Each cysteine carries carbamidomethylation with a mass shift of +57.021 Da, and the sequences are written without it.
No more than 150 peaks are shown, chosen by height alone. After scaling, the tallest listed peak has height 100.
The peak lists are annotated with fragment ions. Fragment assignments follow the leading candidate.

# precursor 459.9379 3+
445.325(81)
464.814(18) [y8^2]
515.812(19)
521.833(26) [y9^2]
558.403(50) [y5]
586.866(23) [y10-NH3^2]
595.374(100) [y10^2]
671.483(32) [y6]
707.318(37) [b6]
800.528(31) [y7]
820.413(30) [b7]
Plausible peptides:
1) GMFNKELIGKLK 0.99
Mods: none | Chemical formula: C63H108N16O16S | Bond coverage: 6 of 11 | Precursor neutral mass: 1376.792 Da | Order not shown by the fragments: G1-M2, I8-K12

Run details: Taxonomy: Arabidopsis thaliana. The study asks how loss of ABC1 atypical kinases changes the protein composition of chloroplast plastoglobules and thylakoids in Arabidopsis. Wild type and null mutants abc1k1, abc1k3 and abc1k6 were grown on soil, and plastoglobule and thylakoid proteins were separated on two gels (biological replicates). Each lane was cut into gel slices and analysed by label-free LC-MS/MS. Sample conditions: strain: Col-0; time: 2.5 weeks growth; medium: soil, 16 hour photoperiod. Proteins were digested with trypsin. Instrument used: Q Exactive.